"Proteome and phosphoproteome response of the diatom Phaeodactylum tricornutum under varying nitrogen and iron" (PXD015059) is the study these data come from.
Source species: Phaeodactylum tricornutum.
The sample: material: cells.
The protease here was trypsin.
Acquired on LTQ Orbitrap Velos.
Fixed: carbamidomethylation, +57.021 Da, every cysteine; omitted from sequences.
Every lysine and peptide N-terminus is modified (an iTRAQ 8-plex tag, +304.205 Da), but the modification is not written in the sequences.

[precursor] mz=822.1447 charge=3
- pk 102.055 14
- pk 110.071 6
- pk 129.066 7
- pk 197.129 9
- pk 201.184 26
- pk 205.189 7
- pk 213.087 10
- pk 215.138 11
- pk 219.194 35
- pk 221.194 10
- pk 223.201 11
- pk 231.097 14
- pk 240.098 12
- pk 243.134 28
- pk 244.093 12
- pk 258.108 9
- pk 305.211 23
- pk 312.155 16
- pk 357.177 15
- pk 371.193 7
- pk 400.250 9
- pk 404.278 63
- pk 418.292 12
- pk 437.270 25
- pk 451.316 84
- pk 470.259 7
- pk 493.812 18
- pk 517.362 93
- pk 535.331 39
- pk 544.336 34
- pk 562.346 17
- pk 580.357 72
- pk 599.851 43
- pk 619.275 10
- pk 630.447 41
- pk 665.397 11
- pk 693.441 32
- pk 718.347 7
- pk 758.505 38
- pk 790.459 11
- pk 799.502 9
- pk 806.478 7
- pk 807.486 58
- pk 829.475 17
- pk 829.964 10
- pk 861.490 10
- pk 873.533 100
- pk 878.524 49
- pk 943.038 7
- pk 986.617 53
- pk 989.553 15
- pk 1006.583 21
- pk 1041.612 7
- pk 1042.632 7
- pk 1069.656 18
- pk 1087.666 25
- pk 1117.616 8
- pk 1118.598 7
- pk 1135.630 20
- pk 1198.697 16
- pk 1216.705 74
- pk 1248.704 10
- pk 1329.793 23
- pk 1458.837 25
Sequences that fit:
1. VILQDITELEQANLQ(+0.98)K (prob. 99%)
Mods: deamidation on Q15; Calculated monoisotopic mass: 2463.4046 Da; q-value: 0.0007; Protein match: Uncharacterized protein (PHATRDRAFT_33928, B7FU92); Location: 160-175; Species: Phaeodactylum tricornutum; Measured neutral mass: 2463.412 Da
What each peak is:
- 102.055: E immonium
- 197.129: internal IT-H2O
- 213.087: internal TE-H2O
- 215.138: internal IT
- 231.097: internal TE
- 240.098: internal EQ-H2O
- 243.134: internal EL
- 244.093: internal QD
- 258.108: internal EQ
- 305.211: whole tag
- 357.177: internal LQD
- 371.193: internal LEQ
- 404.278: b1
- 451.316: y1
- 470.259: internal ILQD
- 517.362: b2
- 562.346: y2-H2O
- 580.357: y2
- 630.447: b3
- 693.441: y3
- 758.505: b4
- 790.459: y4-NH3
- 807.486: y4
- 861.490: y5-NH3
- 873.533: b5
- 878.524: y5
- 986.617: b6
- 989.553: y6-NH3
- 1006.583: y6
- 1069.656: b7-H2O
- 1087.666: b7
- 1117.616: y7-H2O
- 1118.598: y7-NH3
- 1135.630: y7
- 1198.697: b8-H2O
- 1216.705: b8
- 1248.704: y8
- 1329.793: b9
- 1458.837: b10